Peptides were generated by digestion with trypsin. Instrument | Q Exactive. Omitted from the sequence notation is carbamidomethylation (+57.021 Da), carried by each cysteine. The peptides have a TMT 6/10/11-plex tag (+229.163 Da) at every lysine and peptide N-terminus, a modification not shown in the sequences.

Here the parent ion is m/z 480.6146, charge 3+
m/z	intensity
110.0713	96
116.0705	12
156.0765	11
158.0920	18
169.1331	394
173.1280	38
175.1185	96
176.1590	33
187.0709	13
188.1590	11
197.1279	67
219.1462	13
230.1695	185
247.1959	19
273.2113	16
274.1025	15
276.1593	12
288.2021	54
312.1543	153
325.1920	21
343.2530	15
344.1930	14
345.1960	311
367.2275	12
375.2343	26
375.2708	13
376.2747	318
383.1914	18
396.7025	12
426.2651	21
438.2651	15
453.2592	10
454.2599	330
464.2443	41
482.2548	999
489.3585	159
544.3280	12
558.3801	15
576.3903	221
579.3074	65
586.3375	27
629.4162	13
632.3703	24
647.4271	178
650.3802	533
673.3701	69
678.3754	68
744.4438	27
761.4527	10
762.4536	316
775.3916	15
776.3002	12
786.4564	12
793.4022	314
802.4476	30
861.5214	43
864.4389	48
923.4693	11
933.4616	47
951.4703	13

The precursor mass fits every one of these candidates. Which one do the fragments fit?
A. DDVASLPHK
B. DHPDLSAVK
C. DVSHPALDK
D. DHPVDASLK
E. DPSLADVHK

Result: D, DHPVDASLK.

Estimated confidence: confident, 99%
Fragment assignments: 482.2548 b_2; 650.3802 a_4; 169.1331 internal PV-28; 454.2599 a_2; 376.2747 y_1; 762.4536 y_5; 793.4022 b_5; 345.1960 b_1; 576.3903 y_3; 230.1695 tag ion; 647.4271 y_4; 489.3585 y_2; 312.1543 internal PVD; 110.0713 imm. H; 678.3754 b_4; 197.1279 internal PV; 579.3074 b_3; 864.4389 b_6; 933.4616 b_7-18; 861.5214 y_6; 464.2443 b_2-18; 744.4438 y_5-18; 383.1914 internal PVDA; 558.3801 y_3-18; 274.1025 internal DAS; 775.3916 b_5-18; 951.4703 b_7; 187.0709 internal DA; 629.4162 y_4-18